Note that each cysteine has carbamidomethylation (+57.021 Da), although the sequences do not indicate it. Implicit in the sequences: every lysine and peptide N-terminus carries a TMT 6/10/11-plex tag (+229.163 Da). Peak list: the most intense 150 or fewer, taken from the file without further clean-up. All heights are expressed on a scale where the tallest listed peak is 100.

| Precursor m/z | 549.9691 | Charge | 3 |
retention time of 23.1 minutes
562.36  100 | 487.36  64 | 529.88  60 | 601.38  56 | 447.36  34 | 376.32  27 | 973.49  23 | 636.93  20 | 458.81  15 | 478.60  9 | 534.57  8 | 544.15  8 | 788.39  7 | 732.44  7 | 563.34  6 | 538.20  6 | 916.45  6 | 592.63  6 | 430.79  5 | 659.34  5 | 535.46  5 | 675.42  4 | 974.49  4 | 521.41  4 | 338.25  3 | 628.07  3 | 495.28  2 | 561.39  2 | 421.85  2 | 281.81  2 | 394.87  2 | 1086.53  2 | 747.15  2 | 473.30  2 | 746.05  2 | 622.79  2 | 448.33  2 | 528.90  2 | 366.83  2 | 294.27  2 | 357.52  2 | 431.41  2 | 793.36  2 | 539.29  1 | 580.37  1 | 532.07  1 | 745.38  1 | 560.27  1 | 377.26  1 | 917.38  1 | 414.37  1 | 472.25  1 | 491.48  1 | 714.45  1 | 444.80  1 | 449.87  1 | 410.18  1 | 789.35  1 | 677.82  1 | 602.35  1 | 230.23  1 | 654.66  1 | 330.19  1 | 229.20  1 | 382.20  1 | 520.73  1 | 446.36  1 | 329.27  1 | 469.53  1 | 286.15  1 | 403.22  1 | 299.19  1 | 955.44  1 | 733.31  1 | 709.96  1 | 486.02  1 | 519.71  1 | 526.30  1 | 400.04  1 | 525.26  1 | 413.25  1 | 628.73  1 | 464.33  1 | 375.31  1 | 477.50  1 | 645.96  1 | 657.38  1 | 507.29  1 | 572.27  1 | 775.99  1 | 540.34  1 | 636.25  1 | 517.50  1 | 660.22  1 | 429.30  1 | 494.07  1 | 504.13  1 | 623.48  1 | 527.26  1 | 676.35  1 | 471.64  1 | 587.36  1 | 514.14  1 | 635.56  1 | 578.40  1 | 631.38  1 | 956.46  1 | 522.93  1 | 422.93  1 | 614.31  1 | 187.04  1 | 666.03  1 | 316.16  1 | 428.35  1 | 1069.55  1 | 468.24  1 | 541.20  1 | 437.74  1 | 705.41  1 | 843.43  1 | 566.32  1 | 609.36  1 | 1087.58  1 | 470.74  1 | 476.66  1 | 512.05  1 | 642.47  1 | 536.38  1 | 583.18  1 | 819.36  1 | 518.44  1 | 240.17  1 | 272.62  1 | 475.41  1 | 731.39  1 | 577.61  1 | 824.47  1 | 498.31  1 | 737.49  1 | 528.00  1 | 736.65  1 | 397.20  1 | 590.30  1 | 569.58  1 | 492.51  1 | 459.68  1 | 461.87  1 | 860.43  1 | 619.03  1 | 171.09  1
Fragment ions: 394.87 = y6++; 487.36 = y8++ or b7++; 562.36 = b3+ or y4+; 636.93 = y11-H2O++; 788.39 = y6+; 789.35 = y6+ M+1; 973.49 = y8+ or b7+
Sequence: QGFINAIIEEER
Assignment confidence: low
Observed mass: 1646.885 Da

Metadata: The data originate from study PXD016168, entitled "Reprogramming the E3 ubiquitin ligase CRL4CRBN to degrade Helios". organism=Homo sapiens. Sample details: run type: fraction series; strain: Jurkat; material: cells; health: T-cell acute lymphoblastic leukemia cell line; time: 4 hours; tmt channels: vehicle (DMSO) x3, ALV1 1 µM, ALV2 1 µM; fraction: 4. Enzymatic digestion was performed using trypsin. The peptide ions were fragmented by CID; the mass spectrometer was Orbitrap Fusion Lumos. Expect fragment mass errors of up to 0.5 m/z.